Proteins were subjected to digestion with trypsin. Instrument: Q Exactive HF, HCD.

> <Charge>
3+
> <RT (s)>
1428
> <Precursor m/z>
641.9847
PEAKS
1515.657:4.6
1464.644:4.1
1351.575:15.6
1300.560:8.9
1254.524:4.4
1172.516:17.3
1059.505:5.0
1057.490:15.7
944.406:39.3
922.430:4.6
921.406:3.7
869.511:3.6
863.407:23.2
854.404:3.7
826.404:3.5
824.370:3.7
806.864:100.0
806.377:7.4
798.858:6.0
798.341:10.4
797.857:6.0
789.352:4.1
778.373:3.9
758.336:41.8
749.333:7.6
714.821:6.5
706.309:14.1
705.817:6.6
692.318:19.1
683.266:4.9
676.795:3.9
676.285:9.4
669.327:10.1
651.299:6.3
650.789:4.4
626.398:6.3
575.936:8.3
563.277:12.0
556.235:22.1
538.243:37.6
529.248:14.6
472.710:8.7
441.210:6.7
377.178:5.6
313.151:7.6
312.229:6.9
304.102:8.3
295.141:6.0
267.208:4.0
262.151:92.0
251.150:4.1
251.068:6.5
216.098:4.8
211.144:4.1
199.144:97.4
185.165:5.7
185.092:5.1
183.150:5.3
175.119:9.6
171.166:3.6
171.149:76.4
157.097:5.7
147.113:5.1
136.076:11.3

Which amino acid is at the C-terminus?
Arginine, i.e. R.

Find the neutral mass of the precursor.
A neutral mass of 1922.932 Da follows from (m/z − 1.00728) × 3.

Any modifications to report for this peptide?
Modifications to report: none.

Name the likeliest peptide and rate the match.
VVLPSQQDIHDESVDSR
Assignment confidence: confident, 99%

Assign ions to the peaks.
int(PS-CO) (157.10); a2+ (171.15); y1+ (175.12); int(LP-CO) (183.15); int(PS) (185.09); b2+ (199.14); int(LP) (211.14); int(SQ) (216.10); int(IH) (251.15); y2+ (262.15); int(PSQ-H2O) (295.14); b3+ (312.23); int(PSQ) (313.15); y3+ (377.18); int(PSQQ) (441.21); y8++ (472.71); y9++ (529.25); y14+++ (538.24); int(PSQQD) (556.24); y5+ (563.28); y15+++ (575.94); y11++ (650.79); y6+ (692.32); y12-H2O++ (705.82); y12-NH3++ (706.31); y12++ (714.82); y13-H2O++ (749.33); y13++ (758.34); y14-H2O++ (797.86); y14-NH3++ (798.34); y14++ (806.86); y15-H2O++ (854.40); y15++ (863.41); y8+ (944.41); y9+ (1057.49); y10+ (1172.52); y13+ (1515.66)